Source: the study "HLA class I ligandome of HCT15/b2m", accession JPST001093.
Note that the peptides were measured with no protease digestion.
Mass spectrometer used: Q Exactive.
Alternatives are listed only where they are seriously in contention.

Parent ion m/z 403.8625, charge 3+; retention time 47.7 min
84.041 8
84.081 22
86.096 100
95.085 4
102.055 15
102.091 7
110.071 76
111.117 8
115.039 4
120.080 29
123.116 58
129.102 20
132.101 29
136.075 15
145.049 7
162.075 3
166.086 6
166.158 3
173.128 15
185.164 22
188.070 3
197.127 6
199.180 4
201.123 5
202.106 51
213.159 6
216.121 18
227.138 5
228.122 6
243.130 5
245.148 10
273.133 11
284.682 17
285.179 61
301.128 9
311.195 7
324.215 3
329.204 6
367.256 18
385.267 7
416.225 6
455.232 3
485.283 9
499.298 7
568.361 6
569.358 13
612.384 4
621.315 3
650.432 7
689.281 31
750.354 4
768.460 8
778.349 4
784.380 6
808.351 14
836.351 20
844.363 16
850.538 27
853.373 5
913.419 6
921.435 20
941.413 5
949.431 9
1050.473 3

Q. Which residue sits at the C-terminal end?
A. L/I, leucine or isoleucine.

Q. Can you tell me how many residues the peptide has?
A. Its length is 9 residues.

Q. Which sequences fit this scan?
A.
- HYCERFIEL: confident, 99%

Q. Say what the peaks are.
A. 132.101 = y1, 455.232 = y7^2+, 301.128 = b2, 689.281 = b5, 836.351 = b6, 949.431 = b7, 243.130 = y2-H2O, 273.133 = a2, 808.351 = a6, 921.435 = a7, 86.096 = imm. L/I, 102.055 = imm. E, 110.071 = imm. H, 120.080 = imm. F, 136.075 = imm. Y

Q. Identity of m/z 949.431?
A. The signal at m/z 949.431 is annotated b7: the first 7 residues (HYCERFI), charge 1+.

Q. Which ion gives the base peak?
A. That's imm. L/I at m/z 86.096, in other words the immonium ion of leucine or isoleucine.